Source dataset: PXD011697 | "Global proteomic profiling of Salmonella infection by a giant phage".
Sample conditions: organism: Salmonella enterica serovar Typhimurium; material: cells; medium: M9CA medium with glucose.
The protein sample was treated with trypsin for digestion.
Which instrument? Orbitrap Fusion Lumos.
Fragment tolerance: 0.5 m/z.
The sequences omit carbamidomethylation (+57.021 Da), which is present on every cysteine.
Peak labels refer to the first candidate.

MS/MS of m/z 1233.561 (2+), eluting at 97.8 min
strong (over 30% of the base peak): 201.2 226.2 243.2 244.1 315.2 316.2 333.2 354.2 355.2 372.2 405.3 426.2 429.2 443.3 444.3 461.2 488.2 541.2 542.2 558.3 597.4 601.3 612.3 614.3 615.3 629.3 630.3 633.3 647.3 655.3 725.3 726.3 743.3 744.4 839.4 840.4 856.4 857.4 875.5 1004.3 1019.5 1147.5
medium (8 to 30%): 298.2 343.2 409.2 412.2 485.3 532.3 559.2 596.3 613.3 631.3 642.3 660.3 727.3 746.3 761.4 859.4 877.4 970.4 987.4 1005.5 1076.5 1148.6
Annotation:
* 333.2 = y3
* 461.2 = y4
* 647.3 = y6
* 877.4 = y8
* 485.3 = b5
* 614.3 = b6
* 743.3 = b7
* 856.4 = b8
* 1019.5 = b9
* 1147.5 = b10
* 859.4 = y8-H2O
* 1076.5 = y10-NH3
* 596.3 = b6-H2O
* 725.3 = b7-H2O
* 726.3 = b7-NH3
* 839.4 = b8-NH3
* 727.3 = b7-NH3+i
* 744.4 = b7+i
* 840.4 = b8-NH3+i
* 1148.6 = b10+i
Best candidate: AALNDEELYQIITDTEGEQNEA, probability 90%
Modifications: none
Molecular formula: C103H160N26O44
Monoisotopic mass: 2465.1082 Da
Matched intensity: 32%
Backbone bonds with an ion: 10 of 21
Observed mass: 2465.107 Da
Residues whose order the peaks leave open: A1-D5, I11-D14, T15-E16, G17-E18, N20-A22